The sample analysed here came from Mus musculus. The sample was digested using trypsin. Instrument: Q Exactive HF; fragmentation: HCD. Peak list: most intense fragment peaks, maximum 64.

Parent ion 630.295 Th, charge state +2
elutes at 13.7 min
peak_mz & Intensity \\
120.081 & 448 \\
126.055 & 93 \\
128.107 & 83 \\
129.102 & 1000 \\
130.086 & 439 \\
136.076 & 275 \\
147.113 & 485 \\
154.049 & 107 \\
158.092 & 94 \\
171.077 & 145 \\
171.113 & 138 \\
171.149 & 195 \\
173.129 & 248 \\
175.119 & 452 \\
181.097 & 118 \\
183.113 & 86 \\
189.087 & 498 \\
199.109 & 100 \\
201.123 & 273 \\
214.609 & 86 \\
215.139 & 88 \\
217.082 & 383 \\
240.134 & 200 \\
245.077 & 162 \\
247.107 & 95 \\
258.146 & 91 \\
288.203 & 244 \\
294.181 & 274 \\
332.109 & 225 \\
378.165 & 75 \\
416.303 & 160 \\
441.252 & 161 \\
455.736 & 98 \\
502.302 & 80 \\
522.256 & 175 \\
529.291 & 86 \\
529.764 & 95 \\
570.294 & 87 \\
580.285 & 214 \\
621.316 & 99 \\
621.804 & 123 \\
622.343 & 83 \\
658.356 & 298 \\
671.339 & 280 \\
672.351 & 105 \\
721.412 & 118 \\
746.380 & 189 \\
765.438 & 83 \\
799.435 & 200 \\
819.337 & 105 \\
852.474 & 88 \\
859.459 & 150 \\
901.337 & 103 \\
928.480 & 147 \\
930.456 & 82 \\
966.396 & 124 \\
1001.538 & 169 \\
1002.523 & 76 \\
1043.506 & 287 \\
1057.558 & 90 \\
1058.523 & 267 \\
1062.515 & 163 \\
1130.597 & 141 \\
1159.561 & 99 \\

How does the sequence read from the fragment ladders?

Precursor m/z 630.295, charge 2+, neutral mass 1258.575 Da.

The y series is read from the C-terminus and starts from water plus a proton (19.018):
y1 147.113: +128.095 = K
y2 294.181: +147.068 = F
y3 441.252: +147.071 = F
y4 570.294: +129.042 = E
y5 671.339: +101.045 = T
y6 799.435: +128.096 = K
y7 928.480: +129.045 = E
y8 1043.506: +115.026 = D
Subtract the last y ion from the whole peptide (MH+): 216.08 = a gap, perhaps C + L/I, or D + T, or E + S

Start at 1.007 (a proton) and follow the b series from the N-terminus:
b2 217.082: +216.075 = a gap, perhaps C + L/I, or D + T, or E + S
b3 332.109: +115.027 = D
b? 819.337: +487.228 = an open gap
Going from the last b ion to the whole peptide (MH+ minus water): 422.24 = an open gap

Result: [216.075 Da]DEKTEFFK, incomplete where a mass is shown.

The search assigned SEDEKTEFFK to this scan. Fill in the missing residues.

SE accounts for the 216.075 gap (calc. 216.075).
Its calculated mass is 1258.572 Da, and the precursor gives 1258.575.

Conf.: very strong, 99%
Marked peaks:
| m/z | ion |
|---|---|
| 120.081 | F immonium |
| 129.102 | y1-H2O |
| 130.086 | y1-NH3 |
| 147.113 | y1 |
| 189.087 | a2 |
| 217.082 | b2 |
| 294.181 | y2 |
| 332.109 | b3 |
| 378.165 | TEF internal |
| 441.252 | y3 |
| 455.736 | y7-H2O^2 |
| 522.256 | y8^2 |
| 570.294 | y4 |
| 671.339 | y5 |
| 799.435 | y6 |
| 819.337 | b7 |
| 928.480 | y7 |
| 1043.506 | y8 |